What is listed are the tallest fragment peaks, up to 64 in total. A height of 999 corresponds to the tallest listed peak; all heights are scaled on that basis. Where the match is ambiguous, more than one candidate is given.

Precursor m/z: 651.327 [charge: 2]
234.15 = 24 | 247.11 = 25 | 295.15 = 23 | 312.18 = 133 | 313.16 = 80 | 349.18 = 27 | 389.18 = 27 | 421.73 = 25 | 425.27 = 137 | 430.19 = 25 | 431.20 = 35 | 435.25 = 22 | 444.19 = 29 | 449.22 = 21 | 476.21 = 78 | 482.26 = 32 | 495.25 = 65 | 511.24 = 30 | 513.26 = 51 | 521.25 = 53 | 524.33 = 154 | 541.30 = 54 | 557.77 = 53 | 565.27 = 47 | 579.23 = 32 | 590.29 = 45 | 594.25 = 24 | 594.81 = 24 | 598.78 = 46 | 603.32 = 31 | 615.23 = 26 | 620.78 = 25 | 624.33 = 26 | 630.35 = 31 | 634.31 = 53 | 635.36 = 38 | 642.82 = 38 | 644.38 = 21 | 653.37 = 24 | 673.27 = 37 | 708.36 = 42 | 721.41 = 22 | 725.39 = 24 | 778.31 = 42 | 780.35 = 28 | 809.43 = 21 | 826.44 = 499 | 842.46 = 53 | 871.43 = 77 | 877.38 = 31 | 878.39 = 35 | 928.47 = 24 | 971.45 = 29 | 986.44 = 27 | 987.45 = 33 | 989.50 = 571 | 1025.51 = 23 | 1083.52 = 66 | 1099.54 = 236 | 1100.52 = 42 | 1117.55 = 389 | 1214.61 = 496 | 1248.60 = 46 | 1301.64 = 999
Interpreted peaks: {"312.18": "y2+ +HR", "425.27": "y3+ +I", "524.33": "y4+ +V", "826.44": "y6+ +C(+71.04)Q", "989.50": "y7+ +Y", "495.25": "y7++", "1117.55": "y8+ +Q", "1214.61": "y9+ +P", "313.16": "b3+ +SPQ", "476.21": "b4+ +Y", "778.31": "b6+ +C(+71.04)Q", "877.38": "b7+ +V", "635.36": "y5-NH3+", "1100.52": "y8-NH3+", "295.15": "b3-H2O+", "642.82": "parent-NH3++", "1301.64": "parent+", "389.18": "internal PQY"}
Peptide call: SPQYC(+71.04)QVIHR, probability 99%
Formula: C56H88N18O16S
Theoretical neutral mass: 1300.6346 Da
Cleavages seen: 7 of 9
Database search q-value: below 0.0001
Taxon: Homo sapiens
Residues whose order the peaks leave open: C5-Q6, H9-R10

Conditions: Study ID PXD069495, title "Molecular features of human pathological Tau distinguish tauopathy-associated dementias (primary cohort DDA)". The analysed material came from Homo sapiens. Protease: trypsin. Measurements were performed with timsTOF Pro as the instrument.